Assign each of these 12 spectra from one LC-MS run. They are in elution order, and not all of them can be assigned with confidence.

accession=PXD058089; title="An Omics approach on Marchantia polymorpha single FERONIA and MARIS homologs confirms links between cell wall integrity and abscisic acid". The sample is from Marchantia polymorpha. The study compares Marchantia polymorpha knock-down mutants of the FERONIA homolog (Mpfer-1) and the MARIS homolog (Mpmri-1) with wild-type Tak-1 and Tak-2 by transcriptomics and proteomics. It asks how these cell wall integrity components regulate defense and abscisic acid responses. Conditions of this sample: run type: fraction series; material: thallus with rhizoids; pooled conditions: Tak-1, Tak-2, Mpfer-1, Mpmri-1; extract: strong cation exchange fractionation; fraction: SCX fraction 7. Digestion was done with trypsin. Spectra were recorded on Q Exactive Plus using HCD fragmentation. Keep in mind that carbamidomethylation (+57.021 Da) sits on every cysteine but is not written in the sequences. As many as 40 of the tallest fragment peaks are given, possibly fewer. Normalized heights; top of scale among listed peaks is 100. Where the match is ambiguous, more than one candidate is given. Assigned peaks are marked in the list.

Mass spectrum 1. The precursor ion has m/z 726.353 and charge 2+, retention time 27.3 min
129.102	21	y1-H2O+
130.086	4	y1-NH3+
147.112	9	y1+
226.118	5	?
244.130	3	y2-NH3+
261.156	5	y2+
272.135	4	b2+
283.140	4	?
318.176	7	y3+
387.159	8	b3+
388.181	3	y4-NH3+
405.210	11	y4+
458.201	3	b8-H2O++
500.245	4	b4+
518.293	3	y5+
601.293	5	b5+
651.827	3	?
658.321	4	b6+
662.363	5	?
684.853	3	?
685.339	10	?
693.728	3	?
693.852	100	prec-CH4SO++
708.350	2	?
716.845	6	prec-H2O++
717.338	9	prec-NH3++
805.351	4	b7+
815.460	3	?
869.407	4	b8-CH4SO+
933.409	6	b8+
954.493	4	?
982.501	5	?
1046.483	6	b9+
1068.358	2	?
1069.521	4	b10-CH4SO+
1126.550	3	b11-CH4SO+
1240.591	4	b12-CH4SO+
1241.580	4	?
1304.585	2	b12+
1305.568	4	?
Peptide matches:
  RDDLTGM[+15.9949]QLSGNK isolated at M+1	high
Formula: C57H99N19O23S; Bonds covered: 11 of 12; Observed mass: 1450.691 Da (M+1 peak)

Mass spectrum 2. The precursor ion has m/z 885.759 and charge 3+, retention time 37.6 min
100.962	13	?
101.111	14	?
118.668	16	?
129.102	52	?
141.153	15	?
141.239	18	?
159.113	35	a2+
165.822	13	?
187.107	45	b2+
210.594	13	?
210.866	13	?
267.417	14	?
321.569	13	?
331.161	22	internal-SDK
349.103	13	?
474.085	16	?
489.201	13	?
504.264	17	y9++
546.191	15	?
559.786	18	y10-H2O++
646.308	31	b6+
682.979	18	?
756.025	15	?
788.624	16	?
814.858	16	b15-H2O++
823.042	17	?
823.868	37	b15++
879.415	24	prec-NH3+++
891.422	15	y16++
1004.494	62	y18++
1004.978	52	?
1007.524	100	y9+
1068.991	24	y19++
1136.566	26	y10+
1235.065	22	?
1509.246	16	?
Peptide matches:
  SVSDKEPEESTAEKEPVEVHAAER isolated at M+2	fairly high
Formula: C110H177N31O45; Bonds covered: 6 of 23; Observed mass: 2654.255 Da (M+2 peak)

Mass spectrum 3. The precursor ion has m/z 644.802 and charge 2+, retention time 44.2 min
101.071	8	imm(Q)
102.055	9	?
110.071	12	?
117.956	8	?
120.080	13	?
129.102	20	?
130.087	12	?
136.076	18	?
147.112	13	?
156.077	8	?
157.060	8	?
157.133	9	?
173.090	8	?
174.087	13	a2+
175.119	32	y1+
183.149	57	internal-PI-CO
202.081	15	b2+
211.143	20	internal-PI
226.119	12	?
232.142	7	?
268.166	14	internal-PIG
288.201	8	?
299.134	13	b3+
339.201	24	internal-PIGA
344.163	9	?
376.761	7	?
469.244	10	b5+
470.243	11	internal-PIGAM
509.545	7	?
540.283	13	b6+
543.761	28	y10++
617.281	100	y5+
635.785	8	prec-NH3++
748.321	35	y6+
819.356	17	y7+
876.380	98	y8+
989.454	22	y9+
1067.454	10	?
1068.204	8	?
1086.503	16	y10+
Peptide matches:
  NSPIGAMPGCQR isolated at M+1	high
Formula: C51H86N18O17S2; Bonds covered: 7 of 11; Observed mass: 1287.589 Da (M+1 peak)

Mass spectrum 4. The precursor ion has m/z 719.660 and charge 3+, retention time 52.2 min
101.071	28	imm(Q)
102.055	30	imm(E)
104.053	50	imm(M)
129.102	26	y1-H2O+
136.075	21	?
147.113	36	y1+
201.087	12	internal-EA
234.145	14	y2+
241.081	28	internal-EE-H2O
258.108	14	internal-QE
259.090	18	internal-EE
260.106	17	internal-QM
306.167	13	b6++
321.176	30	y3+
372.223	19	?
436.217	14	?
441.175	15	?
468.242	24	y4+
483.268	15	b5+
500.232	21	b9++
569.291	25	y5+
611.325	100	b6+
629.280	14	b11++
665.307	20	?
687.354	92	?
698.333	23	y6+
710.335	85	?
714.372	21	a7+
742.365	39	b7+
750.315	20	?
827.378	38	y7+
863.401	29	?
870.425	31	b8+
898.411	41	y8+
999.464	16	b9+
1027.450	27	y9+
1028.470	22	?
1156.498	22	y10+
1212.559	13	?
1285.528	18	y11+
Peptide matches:
  RPASAQMQEEEAEETFSSK isolated at M+2	high
Formula: C88H139N25O36S; Bonds covered: 14 of 18; Protein match: Wbp11/ELF5/Saf1 N-terminal domain-containing protein (AXG93_40s1150, A0A176WBL2); Residues: 316-334; Taxon: Marchantia polymorpha; Observed mass: 2155.958 Da (M+2 peak)

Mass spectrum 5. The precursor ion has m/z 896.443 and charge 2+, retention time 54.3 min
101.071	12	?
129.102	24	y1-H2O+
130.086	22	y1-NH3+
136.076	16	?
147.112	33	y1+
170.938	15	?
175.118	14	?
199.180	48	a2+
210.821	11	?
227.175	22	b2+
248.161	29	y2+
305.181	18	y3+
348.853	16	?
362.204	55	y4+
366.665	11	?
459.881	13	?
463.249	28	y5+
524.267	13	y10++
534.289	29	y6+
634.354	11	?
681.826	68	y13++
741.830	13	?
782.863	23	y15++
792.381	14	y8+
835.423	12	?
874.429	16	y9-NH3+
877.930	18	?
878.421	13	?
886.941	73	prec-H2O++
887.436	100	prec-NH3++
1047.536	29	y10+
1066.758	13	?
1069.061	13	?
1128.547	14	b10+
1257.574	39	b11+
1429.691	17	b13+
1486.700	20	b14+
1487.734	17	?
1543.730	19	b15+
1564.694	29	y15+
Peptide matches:
  IISDAEDRVEEATGGTK isolated at M+1	high
Formula: C73H123N21O31; Bonds covered: 11 of 16; Protein match: CobW C-terminal domain-containing protein (AXG93_436s1090, A0A176VBQ4); Residues: 191-207; Taxon: Marchantia polymorpha; Observed mass: 1790.871 Da (M+1 peak)

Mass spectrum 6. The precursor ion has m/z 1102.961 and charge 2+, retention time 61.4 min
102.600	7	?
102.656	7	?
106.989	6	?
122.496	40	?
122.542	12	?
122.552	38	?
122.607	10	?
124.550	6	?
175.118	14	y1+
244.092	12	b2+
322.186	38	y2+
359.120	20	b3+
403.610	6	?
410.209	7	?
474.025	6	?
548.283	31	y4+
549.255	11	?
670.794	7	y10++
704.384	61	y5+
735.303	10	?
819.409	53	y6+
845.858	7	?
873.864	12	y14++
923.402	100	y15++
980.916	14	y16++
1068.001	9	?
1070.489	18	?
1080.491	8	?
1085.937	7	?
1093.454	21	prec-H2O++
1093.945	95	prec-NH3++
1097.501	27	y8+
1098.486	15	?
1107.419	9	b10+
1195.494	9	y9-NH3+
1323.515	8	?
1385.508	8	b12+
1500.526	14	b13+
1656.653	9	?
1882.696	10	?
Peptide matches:
  NEDVGGYEQDYDDRPEFR isolated at M+1	high
Formula: C93H130N26O37; Bonds covered: 10 of 17; Observed mass: 2203.907 Da (M+1 peak)

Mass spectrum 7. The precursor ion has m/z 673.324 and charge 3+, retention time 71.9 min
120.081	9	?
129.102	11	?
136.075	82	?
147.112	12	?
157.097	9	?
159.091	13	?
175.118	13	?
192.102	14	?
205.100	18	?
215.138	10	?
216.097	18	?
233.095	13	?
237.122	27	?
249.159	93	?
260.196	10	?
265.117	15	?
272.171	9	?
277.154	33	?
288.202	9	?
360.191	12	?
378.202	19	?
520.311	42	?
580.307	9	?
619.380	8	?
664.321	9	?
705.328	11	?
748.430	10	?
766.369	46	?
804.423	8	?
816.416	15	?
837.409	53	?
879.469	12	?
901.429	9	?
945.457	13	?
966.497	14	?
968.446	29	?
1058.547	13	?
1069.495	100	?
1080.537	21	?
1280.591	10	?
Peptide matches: no peptide assigned
Observed mass: 2016.950 Da

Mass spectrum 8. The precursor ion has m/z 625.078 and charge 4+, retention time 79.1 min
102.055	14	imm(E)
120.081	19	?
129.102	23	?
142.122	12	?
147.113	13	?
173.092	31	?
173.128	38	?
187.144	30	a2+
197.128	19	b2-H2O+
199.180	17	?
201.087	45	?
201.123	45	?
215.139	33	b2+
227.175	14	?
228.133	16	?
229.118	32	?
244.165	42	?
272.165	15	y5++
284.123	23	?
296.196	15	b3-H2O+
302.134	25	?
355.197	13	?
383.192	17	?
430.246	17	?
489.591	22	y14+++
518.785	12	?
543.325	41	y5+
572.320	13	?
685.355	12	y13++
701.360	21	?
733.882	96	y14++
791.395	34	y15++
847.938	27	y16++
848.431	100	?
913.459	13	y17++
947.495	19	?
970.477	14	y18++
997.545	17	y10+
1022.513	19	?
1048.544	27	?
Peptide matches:
  LTVELNMLDPDEKGPDGKPLASR isolated at M+2	fairly high
Formula: C107H179N29O37S; Bonds covered: 9 of 22; Protein match: Peroxiredoxin (AXG93_1487s1140, A0A176WN47); Residues: 106-128; Taxon: Marchantia polymorpha; Observed mass: 2496.283 Da (M+2 peak)

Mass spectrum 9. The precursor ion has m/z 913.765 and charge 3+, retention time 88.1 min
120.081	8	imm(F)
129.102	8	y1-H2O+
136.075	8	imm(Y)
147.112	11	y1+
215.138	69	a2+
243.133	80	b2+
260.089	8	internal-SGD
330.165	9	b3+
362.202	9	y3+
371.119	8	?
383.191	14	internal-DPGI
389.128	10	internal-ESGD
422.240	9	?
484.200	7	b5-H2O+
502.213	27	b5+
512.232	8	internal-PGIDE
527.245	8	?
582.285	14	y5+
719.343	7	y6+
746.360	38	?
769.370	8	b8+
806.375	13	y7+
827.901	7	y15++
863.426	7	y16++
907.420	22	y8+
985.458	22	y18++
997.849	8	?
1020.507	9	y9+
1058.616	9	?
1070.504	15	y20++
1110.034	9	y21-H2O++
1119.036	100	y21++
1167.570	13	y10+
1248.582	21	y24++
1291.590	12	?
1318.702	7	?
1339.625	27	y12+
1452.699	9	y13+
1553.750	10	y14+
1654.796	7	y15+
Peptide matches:
  IESGDPGIDEATTLGDFLTSHGYSQK isolated at M+1	high
Formula: C118H180N30O45; Bonds covered: 18 of 25; Observed mass: 2738.273 Da (M+1 peak)

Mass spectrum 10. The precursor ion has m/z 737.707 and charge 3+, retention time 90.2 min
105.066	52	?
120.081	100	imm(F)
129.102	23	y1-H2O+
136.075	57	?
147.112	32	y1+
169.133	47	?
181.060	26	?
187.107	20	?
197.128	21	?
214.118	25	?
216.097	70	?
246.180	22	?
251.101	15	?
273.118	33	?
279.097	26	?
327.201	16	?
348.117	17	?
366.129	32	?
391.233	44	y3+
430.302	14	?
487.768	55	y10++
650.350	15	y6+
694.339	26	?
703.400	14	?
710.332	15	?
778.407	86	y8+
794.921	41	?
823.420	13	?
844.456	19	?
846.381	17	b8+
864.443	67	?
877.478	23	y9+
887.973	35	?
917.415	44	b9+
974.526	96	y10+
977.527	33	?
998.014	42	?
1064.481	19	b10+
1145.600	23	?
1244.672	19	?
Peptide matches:
  MAGPFQDVAFATPVGATSAPFK isolated at M+1	fairly high
Formula: C102H152N24O29S; Bonds covered: 9 of 21; Protein match: Peptidyl-prolyl cis-trans isomerase (AXG93_1502s1110, A0A176WEJ2); Residues: 109-130; Taxon: Marchantia polymorpha; Observed mass: 2210.099 Da (M+1 peak)
Looks chimeric with: SQGYSVGSSLVEDDKLDLAVK/3 at m/z 737.38, with b2+ 216.10, y2+ 246.18, b3+ 273.12, y4+ 430.30, y10+ 1145.60, y11+ 1244.67

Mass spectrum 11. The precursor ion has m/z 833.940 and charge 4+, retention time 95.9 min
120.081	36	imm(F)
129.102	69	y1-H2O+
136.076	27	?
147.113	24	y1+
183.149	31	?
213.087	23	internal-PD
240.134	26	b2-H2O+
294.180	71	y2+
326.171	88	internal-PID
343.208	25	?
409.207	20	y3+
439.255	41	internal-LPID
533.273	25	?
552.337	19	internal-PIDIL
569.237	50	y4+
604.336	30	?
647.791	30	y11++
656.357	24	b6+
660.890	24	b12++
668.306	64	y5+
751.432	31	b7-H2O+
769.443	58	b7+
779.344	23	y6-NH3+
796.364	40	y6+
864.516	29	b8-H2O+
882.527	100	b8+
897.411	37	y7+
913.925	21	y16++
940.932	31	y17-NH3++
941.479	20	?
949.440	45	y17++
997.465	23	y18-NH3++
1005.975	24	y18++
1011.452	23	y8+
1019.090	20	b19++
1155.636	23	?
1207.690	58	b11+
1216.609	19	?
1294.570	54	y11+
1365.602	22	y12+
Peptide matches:
  EKGVELILPIDILAADKFAPDANTQVCDFK isolated at M+2	high
Formula: C150H240N36O47S; Bonds covered: 17 of 29; Protein match: Phosphoglycerate kinase (AXG93_1543s1030, A0A176VXE6); Residues: 357-386; Taxon: Marchantia polymorpha; Observed mass: 3331.731 Da (M+2 peak)

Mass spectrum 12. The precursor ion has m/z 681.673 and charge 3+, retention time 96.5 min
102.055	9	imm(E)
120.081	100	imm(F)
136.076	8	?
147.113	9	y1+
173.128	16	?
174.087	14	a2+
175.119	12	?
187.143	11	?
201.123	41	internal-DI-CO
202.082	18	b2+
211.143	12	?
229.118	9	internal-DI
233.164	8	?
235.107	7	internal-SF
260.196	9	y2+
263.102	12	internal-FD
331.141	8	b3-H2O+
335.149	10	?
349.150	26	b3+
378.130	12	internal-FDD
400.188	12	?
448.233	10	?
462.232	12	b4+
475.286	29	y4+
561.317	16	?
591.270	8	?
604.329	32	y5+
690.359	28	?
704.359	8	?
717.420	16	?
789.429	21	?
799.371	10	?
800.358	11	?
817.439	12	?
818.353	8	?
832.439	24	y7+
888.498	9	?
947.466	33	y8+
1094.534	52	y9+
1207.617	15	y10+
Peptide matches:
  NSFLGNTTIFDDIESQLK isolated at M+1	fairly high
  NSFLGN[+0.9840]TTIFDDIESQLK	very low
Formula: C90H140N22O32; Bonds covered: 11 of 17; Observed mass: 2041.997 Da (M+1 peak)